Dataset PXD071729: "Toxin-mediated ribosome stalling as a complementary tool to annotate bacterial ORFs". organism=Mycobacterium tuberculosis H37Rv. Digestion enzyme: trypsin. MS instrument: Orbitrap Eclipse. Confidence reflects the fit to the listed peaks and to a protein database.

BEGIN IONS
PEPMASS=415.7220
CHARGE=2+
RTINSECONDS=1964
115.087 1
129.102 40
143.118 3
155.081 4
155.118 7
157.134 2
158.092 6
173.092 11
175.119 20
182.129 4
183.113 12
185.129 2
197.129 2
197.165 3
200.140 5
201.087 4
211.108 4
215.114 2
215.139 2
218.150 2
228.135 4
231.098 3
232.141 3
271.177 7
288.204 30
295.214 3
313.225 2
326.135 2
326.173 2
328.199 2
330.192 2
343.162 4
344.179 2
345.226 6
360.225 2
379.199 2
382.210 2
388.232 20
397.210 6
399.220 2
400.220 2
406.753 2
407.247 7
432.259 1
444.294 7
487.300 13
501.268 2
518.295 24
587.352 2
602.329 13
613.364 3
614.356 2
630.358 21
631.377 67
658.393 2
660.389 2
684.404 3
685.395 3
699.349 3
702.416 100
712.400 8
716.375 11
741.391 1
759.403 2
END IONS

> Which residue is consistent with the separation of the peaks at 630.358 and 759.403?
Difference 129.045, in line with glutamate (E) (residue mass 129.043).

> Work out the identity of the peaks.
158.092 y1-NH3; 173.092 a2; 175.119 y1; 201.087 b2; 271.177 y2-NH3; 288.204 y2; 328.199 y3-NH3; 345.226 y3; 444.294 y4; 630.358 y6; 741.391 y7-H2O; 759.403 y7

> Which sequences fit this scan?
AEGEVGLR
ID confidence: near certain
Likely also present: LNDVGVGR (2+), giving 228.135 b2; 232.141 y2; 343.162 b3; 388.232 y4; 487.300 y5; 602.329 y6; 716.375 y7